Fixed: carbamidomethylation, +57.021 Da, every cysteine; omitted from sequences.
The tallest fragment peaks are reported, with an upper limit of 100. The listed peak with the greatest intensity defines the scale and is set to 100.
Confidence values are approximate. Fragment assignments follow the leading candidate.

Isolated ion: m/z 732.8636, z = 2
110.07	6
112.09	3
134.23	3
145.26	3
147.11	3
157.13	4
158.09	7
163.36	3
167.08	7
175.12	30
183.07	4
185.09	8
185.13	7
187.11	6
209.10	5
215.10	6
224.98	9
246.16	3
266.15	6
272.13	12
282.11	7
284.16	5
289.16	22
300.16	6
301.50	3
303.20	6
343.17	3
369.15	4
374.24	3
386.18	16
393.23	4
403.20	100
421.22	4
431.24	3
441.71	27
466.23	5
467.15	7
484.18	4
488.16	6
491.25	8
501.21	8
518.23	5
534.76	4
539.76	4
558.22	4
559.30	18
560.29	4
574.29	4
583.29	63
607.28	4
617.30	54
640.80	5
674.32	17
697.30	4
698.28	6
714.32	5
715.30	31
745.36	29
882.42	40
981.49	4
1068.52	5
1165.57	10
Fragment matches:
- 175.12: y1
- 246.16: y2
- 431.24: y4
- 559.30: y5
- 674.32: y6
- 745.36: y7
- 882.42: y8
- 441.71: y8++
- 981.49: y9
- 491.25: y9++
- 1068.52: y10
- 534.76: y10++
- 1165.57: y11
- 583.29: y11++
- 640.80: y12++
- 185.13: b2
- 300.16: b3
- 158.09: y1-NH3
- 343.17: y3-NH3
- 574.29: y11-H2O++
- 466.23: b5-H2O
- 157.13: a2
- 167.08: internal PS-H2O
- 185.09: internal PS
- 187.11: internal SV
- 209.10: internal HA
- 266.15: internal PSV-H2O
- 284.16: internal PSV
- 421.22: internal PSVH
- 607.28: internal PSVHAD
- 110.07: immonium H
- 112.09: immonium R-NH3
Candidates, best first: {"LADPSVHADQANAR": 0.99}
PTMs: none
Elemental formula: C60H97N21O22
Calculated mass: 1463.7117 Da
Precursor error: +0.6 ppm
Matched intensity: 51%
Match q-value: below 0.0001
From protein: Peptide chain release factor 1 (prfA, A0ABY6ICG0)
Protein positions: 19-32
Organism: Streptomyces peucetius
Residues the ladder does not order: L1-A2, A11-N12

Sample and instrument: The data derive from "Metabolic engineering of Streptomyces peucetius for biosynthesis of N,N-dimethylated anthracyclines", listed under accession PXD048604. Species: Streptomyces peucetius subsp. caesius. Digestion was done with trypsin. Acquisition details: instrument Q Exactive HF, fragmentation HCD.